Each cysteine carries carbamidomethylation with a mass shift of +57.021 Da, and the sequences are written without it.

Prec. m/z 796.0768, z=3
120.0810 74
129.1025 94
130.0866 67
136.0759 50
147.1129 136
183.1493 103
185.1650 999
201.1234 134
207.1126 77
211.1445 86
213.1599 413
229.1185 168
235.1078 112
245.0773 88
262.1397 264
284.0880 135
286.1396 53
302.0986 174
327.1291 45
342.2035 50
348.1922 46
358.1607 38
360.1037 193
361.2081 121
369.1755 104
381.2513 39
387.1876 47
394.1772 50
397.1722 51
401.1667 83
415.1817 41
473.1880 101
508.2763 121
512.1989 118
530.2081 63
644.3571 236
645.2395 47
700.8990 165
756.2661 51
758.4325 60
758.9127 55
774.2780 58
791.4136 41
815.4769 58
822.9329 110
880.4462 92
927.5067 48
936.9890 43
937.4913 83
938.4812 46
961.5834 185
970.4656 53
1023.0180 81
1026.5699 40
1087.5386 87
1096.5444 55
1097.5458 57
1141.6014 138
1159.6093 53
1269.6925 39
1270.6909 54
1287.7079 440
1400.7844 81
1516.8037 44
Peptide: IVEGDLDEDLPNDLRALFVDK
Confidence: 0.99
Mods: none
Chemical formula: C105H168N26O37
Precursor error: +0.9 ppm
Intensity explained: 77%
Backbone bonds with an ion: 12 of 20
Precursor neutral mass: 2385.209 Da
Fragment ions:
120.0810  imm F
129.1025  y1-H2O
130.0866  y1-NH3
147.1129  y1
183.1493  int. LP-CO
185.1650  a2
201.1234  int. VE-CO
211.1445  int. LP
213.1599  b2
229.1185  int. VE
245.0773  int. DE
262.1397  y2
284.0880  int. EGD-H2O
286.1396  int. VEG
302.0986  int. EGD
327.1291  int. PND
342.2035  b3
358.1607  int. LDE
360.1037  int. DED
361.2081  y3
401.1667  int. VEGD
415.1817  int. EGDL
473.1880  int. DLDE
508.2763  y4
644.3571  y11²⁺
700.8990  y12²⁺
822.9329  y14²⁺
880.4462  y15²⁺
936.9890  y16²⁺
937.4913  y16²⁺ 13C
961.5834  y8
1023.0180  y18²⁺
1087.5386  y19²⁺
1269.6925  y11-H2O
1270.6909  y11-NH3
1287.7079  y11
1400.7844  y12

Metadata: Sample conditions: run type: standard. Fragmentation used: HCD. No biological sample was used; the peptides were synthesised.